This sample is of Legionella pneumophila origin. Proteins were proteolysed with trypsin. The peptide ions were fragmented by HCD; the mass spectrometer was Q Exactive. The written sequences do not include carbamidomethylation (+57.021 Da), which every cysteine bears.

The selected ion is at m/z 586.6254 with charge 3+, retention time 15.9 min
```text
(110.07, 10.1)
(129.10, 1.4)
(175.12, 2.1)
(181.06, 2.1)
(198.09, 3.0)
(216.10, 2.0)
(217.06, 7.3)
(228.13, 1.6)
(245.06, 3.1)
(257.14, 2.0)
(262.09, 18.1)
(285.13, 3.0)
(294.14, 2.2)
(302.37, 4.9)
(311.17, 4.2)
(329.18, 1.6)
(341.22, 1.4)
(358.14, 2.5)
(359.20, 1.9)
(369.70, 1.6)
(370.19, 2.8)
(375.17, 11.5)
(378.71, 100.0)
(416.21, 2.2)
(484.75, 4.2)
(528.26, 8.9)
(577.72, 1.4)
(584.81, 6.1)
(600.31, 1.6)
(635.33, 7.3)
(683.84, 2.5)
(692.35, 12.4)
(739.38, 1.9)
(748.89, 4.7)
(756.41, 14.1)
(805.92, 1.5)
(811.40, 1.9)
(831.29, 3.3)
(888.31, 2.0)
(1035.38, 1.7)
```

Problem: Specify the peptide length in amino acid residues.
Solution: A total of 16 residues.

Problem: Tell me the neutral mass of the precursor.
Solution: Result 1756.854 Da; calc: (m/z − 1.00728) × 3.

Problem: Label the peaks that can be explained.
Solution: 175.12 = y1 +R | 359.20 = y3 +PS | 756.41 = y7 | 378.71 = y7^2 | 484.75 = y9^2 +PD | 528.26 = y10^2 +S | 584.81 = y11^2 +L | 635.33 = y12^2 +T | 692.35 = y13^2 +N | 748.89 = y14^2 +L | 805.92 = y15^2 +N | 262.09 = b2 +M(ox)N | 375.17 = b3 +L | 739.38 = y7-NH3 | 369.70 = y7-H2O^2 | 370.19 = y7-NH3^2 | 683.84 = y13-NH3^2 | 198.09 = b2-CH4SO | 245.06 = b2-NH3 | 311.17 = b3-CH4SO | 358.14 = b3-NH3 | 216.10 = internal NT | 228.13 = internal NL | 329.18 = internal LNT | 416.21 = internal NTLS

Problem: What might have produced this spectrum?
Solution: M(ox)NLNTLSPDPGSRPSR, firm

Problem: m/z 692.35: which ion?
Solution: The peak at m/z 692.35 is the ion y13^2, which here means the last 13 residues (NTLSPDPGSRPSR), charge 2+.